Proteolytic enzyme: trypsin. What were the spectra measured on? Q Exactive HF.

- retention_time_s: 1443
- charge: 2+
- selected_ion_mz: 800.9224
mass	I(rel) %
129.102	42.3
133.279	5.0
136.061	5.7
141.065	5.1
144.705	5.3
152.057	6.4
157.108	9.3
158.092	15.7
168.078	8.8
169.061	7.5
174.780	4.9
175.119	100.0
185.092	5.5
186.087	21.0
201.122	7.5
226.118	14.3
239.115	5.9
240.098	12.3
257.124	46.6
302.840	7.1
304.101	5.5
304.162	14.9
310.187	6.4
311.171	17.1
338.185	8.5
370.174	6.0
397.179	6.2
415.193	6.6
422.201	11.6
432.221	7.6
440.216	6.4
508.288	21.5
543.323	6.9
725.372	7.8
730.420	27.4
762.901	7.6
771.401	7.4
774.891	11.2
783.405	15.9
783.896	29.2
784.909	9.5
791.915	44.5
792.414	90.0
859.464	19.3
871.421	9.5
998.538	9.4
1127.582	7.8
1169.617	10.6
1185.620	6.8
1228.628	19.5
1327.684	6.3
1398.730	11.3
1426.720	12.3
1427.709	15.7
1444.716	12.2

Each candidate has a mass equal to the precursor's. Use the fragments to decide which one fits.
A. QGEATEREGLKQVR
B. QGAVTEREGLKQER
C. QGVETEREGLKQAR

It's B: QGAVTEREGLKQER.

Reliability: 0.99
Explained peaks:
175.12: y1
792.41: precursor-NH3²⁺
257.12: b3
791.92: precursor-H2O²⁺
730.42: y6
508.29: y8²⁺
186.09: b2
1228.63: y10-NH3
859.46: y7
158.09: a2
304.16: y2
240.10: b3-NH3
1426.72: b13
1398.73: y12-NH3
1169.62: b11
871.42: b8
998.54: y8-NH3
157.11: y1-H2O
168.08: b2-H2O
338.19: b4-H2O
1127.58: y9-NH3
432.22: y3
169.06: b2-NH3
201.12: int(VT)
415.19: y3-NH3
440.22: b5-NH3
1327.68: y11-NH3
239.12: b3-H2O